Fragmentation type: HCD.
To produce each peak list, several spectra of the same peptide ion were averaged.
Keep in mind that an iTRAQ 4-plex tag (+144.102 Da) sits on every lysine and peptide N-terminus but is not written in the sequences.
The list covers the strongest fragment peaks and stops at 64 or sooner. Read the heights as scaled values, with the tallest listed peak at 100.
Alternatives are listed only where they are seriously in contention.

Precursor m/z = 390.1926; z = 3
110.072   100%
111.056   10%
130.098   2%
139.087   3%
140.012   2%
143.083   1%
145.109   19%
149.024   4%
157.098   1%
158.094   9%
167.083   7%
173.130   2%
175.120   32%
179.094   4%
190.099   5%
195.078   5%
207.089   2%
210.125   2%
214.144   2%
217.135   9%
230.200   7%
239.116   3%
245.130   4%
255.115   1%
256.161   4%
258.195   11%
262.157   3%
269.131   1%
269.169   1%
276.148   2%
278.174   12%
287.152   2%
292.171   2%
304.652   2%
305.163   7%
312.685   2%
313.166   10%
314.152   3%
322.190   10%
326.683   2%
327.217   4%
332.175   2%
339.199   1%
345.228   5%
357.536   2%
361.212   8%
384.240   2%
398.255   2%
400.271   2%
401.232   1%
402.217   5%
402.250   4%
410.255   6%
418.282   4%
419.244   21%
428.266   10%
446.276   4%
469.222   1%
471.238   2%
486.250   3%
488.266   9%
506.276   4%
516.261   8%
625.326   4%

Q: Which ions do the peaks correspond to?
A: 110.072 is imm H, 145.109 is whole tag, 158.094 is y1-NH3, 175.120 is y1, 210.125 is y3 2+, 217.135 is int. PF-CO, 230.200 is a1, 239.116 is int. TH, 245.130 is int. PF, 258.195 is b1, 292.171 is b4 2+, 305.163 is y2-NH3, 313.166 is y5-H3PO4 2+, 322.190 is y2, 326.683 is b5-H3PO4 2+, 327.217 is b2-H2O, 345.228 is b2, 357.536 is p-H3PO4 3+, 401.232 is y3-H2O, 402.217 is y3-NH3, 418.282 is a3, 419.244 is y3, 428.266 is b3-H2O, 446.276 is b3, 488.266 is y4-H3PO4, 625.326 is y5-H3PO4

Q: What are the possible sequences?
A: LSTHS(ph)PFR (almost certain, 98%)